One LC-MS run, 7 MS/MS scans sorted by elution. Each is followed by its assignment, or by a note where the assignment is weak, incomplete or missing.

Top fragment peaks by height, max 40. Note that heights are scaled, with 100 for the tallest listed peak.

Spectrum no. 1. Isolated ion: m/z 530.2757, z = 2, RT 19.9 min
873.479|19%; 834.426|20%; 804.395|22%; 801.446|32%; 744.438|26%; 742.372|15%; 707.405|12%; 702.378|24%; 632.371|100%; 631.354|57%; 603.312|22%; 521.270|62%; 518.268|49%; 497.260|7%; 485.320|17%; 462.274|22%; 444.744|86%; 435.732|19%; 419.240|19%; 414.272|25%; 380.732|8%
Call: GEEILSGAQR (confidence 90%)
Matched peaks:
873.479|19% y8; 834.426|20% none; 804.395|22% none; 801.446|32% none; 744.438|26% y7; 742.372|15% none; 707.405|12% none; 702.378|24% none; 632.371|100% none; 631.354|57% y6; 603.312|22% none; 521.270|62% p-H2O 2+; 518.268|49% y5; 497.260|7% none; 485.320|17% none; 462.274|22% none; 444.744|86% none; 435.732|19% none; 419.240|19% none; 414.272|25% none; 380.732|8% none

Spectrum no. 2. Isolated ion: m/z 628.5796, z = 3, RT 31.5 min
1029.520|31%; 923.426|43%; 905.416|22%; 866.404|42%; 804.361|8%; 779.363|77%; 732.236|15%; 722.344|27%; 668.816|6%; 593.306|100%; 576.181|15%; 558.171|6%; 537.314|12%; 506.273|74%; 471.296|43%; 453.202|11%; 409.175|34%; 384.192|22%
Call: T[Phospho]HS[Phospho]TSSSLGSGESPFSR (confidence 15%) / T[Phospho]HSTS[Phospho]SSLGSGESPFSR (confidence 15%) / T[Phospho]HST[Phospho]SSSLGSGESPFSR (confidence 10%) / THS[Phospho]TS[Phospho]SSLGSGESPFSR (confidence 10%)
The peaks do not settle the modification site.
Matched peaks under the best match:
1029.520|31% none; 923.426|43% y9; 905.416|22% y9-H2O; 866.404|42% y8; 804.361|8% none; 779.363|77% y7; 732.236|15% none; 722.344|27% y6; 668.816|6% none; 593.306|100% y5; 576.181|15% b5-H3PO4; 558.171|6% none; 537.314|12% none; 506.273|74% y4; 471.296|43% none; 453.202|11% none; 409.175|34% none; 384.192|22% none

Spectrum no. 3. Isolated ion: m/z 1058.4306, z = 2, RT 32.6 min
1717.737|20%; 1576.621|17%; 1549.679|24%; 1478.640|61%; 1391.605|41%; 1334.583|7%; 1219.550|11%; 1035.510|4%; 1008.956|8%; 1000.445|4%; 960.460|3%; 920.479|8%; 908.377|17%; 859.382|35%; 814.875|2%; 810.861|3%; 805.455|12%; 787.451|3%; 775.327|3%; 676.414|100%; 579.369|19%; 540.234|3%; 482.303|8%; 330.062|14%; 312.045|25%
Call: GDQPAASGDS[Phospho]DDDEPPPLPR (confidence 99%)
Matched peaks:
1717.737|20% y17-H3PO4; 1576.621|17% y14; 1549.679|24% y15-H3PO4; 1478.640|61% y14-H3PO4; 1391.605|41% y13-H3PO4; 1334.583|7% y12-H3PO4; 1219.550|11% y11-H3PO4; 1035.510|4% y9; 1008.956|8% none; 1000.445|4% none; 960.460|3% none; 920.479|8% y8; 908.377|17% y17 2+; 859.382|35% y17-H3PO4 2+; 814.875|2% none; 810.861|3% y16-H3PO4 2+; 805.455|12% y7; 787.451|3% y7-H2O; 775.327|3% y15-H3PO4 2+; 676.414|100% y6; 579.369|19% y5; 540.234|3% b6; 482.303|8% y4; 330.062|14% none; 312.045|25% none

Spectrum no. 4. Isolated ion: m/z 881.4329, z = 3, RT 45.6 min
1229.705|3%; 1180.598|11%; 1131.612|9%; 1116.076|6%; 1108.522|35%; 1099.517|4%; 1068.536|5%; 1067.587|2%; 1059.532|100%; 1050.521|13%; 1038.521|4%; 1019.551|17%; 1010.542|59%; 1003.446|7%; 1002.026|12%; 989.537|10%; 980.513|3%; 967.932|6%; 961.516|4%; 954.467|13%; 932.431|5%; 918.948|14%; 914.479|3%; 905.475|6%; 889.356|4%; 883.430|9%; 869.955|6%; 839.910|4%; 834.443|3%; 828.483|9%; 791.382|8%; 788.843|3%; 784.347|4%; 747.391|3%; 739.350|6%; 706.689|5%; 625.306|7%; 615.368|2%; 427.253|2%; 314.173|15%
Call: ALELPLAASSIPRPRT[Phospho]PS[Phospho]PESHR (confidence 85%)
Matched peaks:
1229.705|3% none; 1180.598|11% y21-H3PO4 2+; 1131.612|9% none; 1116.076|6% y20-H3PO4 2+; 1108.522|35% y19 2+; 1099.517|4% y19-H2O 2+; 1068.536|5% none; 1067.587|2% none; 1059.532|100% y19-H3PO4 2+; 1050.521|13% none; 1038.521|4% none; 1019.551|17% none; 1010.542|59% none; 1003.446|7% y17 2+; 1002.026|12% none; 989.537|10% none; 980.513|3% none; 967.932|6% y16 2+; 961.516|4% none; 954.467|13% y17-H3PO4 2+; 932.431|5% y15 2+; 918.948|14% y16-H3PO4 2+; 914.479|3% none; 905.475|6% none; 889.356|4% y7; 883.430|9% y15-H3PO4 2+; 869.955|6% none; 839.910|4% y14-H3PO4 2+; 834.443|3% none; 828.483|9% b16-H3PO4 2+; 791.382|8% y7-H3PO4; 788.843|3% y12 2+; 784.347|4% none; 747.391|3% none; 739.350|6% none; 706.689|5% none; 625.306|7% y5; 615.368|2% none; 427.253|2% b4; 314.173|15% b3

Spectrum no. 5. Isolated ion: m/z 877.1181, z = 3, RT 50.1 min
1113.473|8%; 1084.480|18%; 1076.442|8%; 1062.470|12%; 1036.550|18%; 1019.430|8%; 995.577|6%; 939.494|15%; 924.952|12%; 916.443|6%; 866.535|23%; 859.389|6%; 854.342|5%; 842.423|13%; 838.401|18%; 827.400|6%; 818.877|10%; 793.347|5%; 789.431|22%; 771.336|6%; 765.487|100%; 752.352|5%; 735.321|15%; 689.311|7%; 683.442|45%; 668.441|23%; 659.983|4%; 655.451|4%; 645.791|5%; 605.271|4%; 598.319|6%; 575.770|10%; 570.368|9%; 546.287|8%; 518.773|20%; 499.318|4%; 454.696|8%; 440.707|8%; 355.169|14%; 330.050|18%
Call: KASLVALPEQTAS[Phospho]EEETPPPLLTK (confidence 65%) / KASLVALPEQT[Phospho]ASEEETPPPLLTK (confidence 25%)
The peaks do not settle the modification site.
Matched peaks under the best match:
1113.473|8% none; 1084.480|18% none; 1076.442|8% none; 1062.470|12% none; 1036.550|18% none; 1019.430|8% none; 995.577|6% y9; 939.494|15% none; 924.952|12% y17-H3PO4 2+; 916.443|6% none; 866.535|23% y8; 859.389|6% none; 854.342|5% none; 842.423|13% none; 838.401|18% none; 827.400|6% none; 818.877|10% none; 793.347|5% none; 789.431|22% none; 771.336|6% none; 765.487|100% y7; 752.352|5% none; 735.321|15% none; 689.311|7% none; 683.442|45% b7; 668.441|23% y6; 659.983|4% none; 655.451|4% a7; 645.791|5% none; 605.271|4% none; 598.319|6% none; 575.770|10% none; 570.368|9% b6; 546.287|8% none; 518.773|20% none; 499.318|4% b5; 454.696|8% none; 440.707|8% none; 355.169|14% none; 330.050|18% none

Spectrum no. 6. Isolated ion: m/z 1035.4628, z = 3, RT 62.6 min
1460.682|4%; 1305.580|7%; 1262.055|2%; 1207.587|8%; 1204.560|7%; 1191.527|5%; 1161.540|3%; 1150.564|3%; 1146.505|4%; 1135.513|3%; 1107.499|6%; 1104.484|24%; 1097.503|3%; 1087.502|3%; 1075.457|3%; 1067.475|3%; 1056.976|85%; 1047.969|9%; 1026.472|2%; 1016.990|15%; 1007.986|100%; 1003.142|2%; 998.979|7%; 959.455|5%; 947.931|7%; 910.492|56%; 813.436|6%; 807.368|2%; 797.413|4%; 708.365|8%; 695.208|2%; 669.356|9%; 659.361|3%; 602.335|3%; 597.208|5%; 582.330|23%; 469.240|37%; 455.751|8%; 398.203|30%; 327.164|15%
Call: AAAAAALS[Phospho]GAGTPPAGGGAGGGGAGGGGS[Phospho]PPGGWAVAR (confidence 30%) / AAAAAALSGAGT[Phospho]PPAGGGAGGGGAGGGGS[Phospho]PPGGWAVAR (confidence 25%)
The peaks do not settle the modification site.
Matched peaks under the best match:
1460.682|4% none; 1305.580|7% y14; 1262.055|2% none; 1207.587|8% y14-H3PO4; 1204.560|7% none; 1191.527|5% y12; 1161.540|3% none; 1150.564|3% y13-H3PO4; 1146.505|4% none; 1135.513|3% y28 2+; 1107.499|6% none; 1104.484|24% none; 1097.503|3% none; 1087.502|3% none; 1075.457|3% none; 1067.475|3% none; 1056.976|85% none; 1047.969|9% y26-NH3 2+; 1026.472|2% none; 1016.990|15% none; 1007.986|100% none; 1003.142|2% none; 998.979|7% none; 959.455|5% none; 947.931|7% none; 910.492|56% y9; 813.436|6% y8; 807.368|2% none; 797.413|4% none; 708.365|8% none; 695.208|2% none; 669.356|9% none; 659.361|3% y6; 602.335|3% y5; 597.208|5% none; 582.330|23% none; 469.240|37% none; 455.751|8% y9 2+; 398.203|30% none; 327.164|15% int AGTP

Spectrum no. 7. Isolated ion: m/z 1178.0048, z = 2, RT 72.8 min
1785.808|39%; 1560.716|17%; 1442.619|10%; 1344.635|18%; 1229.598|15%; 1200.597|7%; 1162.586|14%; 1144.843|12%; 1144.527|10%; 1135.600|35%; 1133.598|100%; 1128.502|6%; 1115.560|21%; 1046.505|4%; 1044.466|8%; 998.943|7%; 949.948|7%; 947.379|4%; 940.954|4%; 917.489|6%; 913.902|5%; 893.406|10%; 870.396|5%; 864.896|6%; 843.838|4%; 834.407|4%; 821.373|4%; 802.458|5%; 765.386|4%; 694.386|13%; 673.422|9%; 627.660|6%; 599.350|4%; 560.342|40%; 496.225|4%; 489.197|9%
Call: FIIGS[Phospho]VSEDNS[Phospho]EDEISNLVK (confidence 90%) / FIIGSVS[Phospho]EDNS[Phospho]EDEISNLVK (confidence 5%)
The peaks do not settle the modification site.
Matched peaks under the best match:
1785.808|39% none; 1560.716|17% y14-H3PO4; 1442.619|10% y12; 1344.635|18% y12-H3PO4; 1229.598|15% y11-H3PO4; 1200.597|7% none; 1162.586|14% none; 1144.843|12% none; 1144.527|10% none; 1135.600|35% none; 1133.598|100% none; 1128.502|6% none; 1115.560|21% y10-H3PO4; 1046.505|4% none; 1044.466|8% none; 998.943|7% y18-H3PO4 2+; 949.948|7% none; 947.379|4% none; 940.954|4% none; 917.489|6% y8; 913.902|5% y16-H3PO4 2+; 893.406|10% none; 870.396|5% none; 864.896|6% none; 843.838|4% none; 834.407|4% none; 821.373|4% none; 802.458|5% y7; 765.386|4% none; 694.386|13% none; 673.422|9% y6; 627.660|6% none; 599.350|4% b6-H3PO4; 560.342|40% y5; 496.225|4% none; 489.197|9% none

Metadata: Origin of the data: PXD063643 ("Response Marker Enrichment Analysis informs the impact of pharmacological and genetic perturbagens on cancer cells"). This one is from Homo sapiens. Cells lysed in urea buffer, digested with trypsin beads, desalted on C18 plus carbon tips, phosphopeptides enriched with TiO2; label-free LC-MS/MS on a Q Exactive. Experimental condition: strain: P31/FUJ; material: acute myeloid leukaemia cell line cells; health: acute myeloid leukaemia; extract: phosphopeptide enrichment (TiO2). Protein cleavage by trypsin. The peptides were measured on Q Exactive.